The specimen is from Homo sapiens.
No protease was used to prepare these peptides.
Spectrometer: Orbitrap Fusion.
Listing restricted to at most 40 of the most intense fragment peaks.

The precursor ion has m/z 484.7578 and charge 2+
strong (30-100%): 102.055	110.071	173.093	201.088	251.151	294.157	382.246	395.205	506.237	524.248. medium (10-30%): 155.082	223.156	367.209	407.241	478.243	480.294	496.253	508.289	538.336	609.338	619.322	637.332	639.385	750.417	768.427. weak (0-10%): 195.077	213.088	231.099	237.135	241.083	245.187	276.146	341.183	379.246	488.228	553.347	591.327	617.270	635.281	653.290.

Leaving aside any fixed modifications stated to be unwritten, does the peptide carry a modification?
No reportable modification.

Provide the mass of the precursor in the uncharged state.
Applying (m/z − 1.00728) × 2 yields 967.501 Da.

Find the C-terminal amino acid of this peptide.
It is leucine or isoleucine (L/I).

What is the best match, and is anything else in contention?
AEETGVHII
Confidence: 0.99

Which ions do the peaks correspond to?
a2 at 173.093 | b2 at 201.088 | Imm-H at 110.071 | y3 at 382.246 | Imm-E at 102.055 | internal TGVH at 395.205 | internal GVH at 294.157 | y6 at 639.385 | y7 at 768.427 | y5 at 538.336 | y7-18 at 750.417 | internal GVHI at 407.241 | y2 at 245.187

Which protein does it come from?
N-acetyltaurine hydrolase (PTER, Q96BW5), residues 114 to 122.

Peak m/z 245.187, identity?
Peak at m/z 245.187, assigned y2: the last 2 residues (II), charge 1+.

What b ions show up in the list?
b2.

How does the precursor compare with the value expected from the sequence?
The expected m/z is 484.7560, making the error +3.7 ppm.